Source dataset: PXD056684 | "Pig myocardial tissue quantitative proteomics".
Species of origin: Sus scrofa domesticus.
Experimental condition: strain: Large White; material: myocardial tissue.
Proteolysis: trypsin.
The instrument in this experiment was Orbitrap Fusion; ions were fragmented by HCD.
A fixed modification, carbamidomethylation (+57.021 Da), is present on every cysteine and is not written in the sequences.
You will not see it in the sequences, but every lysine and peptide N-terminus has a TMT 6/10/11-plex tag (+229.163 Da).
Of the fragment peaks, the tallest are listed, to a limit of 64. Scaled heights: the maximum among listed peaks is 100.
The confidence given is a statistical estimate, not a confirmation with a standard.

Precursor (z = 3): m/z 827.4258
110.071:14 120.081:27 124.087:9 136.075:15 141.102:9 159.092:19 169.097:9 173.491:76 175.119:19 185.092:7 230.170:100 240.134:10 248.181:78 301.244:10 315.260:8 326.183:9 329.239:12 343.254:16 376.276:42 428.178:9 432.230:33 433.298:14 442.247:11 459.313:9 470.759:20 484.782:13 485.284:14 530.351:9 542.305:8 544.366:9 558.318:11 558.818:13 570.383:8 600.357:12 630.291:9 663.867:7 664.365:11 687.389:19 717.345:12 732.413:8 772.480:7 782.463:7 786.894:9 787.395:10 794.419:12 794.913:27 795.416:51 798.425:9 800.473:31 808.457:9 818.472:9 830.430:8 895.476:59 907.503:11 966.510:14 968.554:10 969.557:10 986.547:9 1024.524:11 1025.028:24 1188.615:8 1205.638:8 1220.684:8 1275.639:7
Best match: QLESLWSDSPAAAPGAQAGAPAR, probability 0.90 / LQESLWSDSPAAAPGAQAGAPAR, probability 0.10
Theoretical neutral mass: 2479.2658 Da
Precursor error: -4.1 ppm
Intensity explained: 34%
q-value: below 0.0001
Fragment annotation for the leading candidate: 230.170 -> tag ion, 895.476 -> y10, 800.473 -> b5, 687.389 -> b4, 159.092 -> imm W, 175.119 -> y1, 966.510 -> y11, 600.357 -> b3, 240.134 -> internal-PAA, 969.557 -> b6-H2O 13C, 968.554 -> b6-H2O, 986.547 -> b6, 798.425 -> y9, 326.183 -> y3-NH3, 542.305 -> y6, 1188.615 -> b8, 1205.638 -> y14, 1275.639 -> b9, 772.480 -> a5, 782.463 -> b5-H2O